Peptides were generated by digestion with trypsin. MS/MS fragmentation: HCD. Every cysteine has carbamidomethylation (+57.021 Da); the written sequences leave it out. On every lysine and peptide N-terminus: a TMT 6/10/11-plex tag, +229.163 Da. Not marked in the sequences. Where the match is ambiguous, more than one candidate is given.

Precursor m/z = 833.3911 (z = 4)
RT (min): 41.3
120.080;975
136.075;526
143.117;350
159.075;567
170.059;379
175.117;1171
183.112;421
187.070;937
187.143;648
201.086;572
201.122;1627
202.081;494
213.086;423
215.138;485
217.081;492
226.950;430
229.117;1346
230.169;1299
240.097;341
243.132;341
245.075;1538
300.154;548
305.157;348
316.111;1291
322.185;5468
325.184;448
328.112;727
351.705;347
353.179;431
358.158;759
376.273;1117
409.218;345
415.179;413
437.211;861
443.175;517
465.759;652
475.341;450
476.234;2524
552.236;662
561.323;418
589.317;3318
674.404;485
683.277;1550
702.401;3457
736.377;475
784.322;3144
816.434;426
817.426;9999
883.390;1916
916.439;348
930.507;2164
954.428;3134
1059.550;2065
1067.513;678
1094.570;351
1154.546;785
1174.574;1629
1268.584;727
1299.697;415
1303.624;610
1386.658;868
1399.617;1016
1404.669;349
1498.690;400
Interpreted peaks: b5 (817.426), y2 (322.185), b4 (702.401), b3 (589.317), y6 (784.322), y8 (954.428), b2 (476.234), b6 (930.507), b7 (1059.550), y7 (883.390), b8 (1174.574), int(SL) (201.122), y5 (683.277), int(ED) (245.075), int(DL) (229.117), tag ion (230.169), int(DAE) (316.111), y1 (175.117), y12 (1399.617), Imm-F (120.080), int(DA) (187.070), b10-H2O (1386.658), y3 (437.211), y10 (1154.546), int(DLE) (358.158), y11 (1268.584), y9 (1067.513), y4 (552.236), int(TI-CO) (187.143), b9 (1303.624), int(AE) (201.086), int(DA-CO) (159.075), int(IDA) (300.154), int(NS) (202.081), int(ED-CO) (217.081), a4 (674.404), int(TI) (215.138), int(SL-H2O) (183.112), a3 (561.323), int(DAEV) (415.179), y13 (1498.690), b10 (1404.669), y2-NH3 (305.157), int(LE) (243.132)
Assignment: MDLIDLEDETIDAEVMNSLAVTMDDFR, probability 99%
Mods: only the fixed ones
Formula: C138[13C]4H229N32[15N]O52S3
Measured neutral mass: 3329.535 Da
Order not shown by the fragments: M1-D2, I11-E14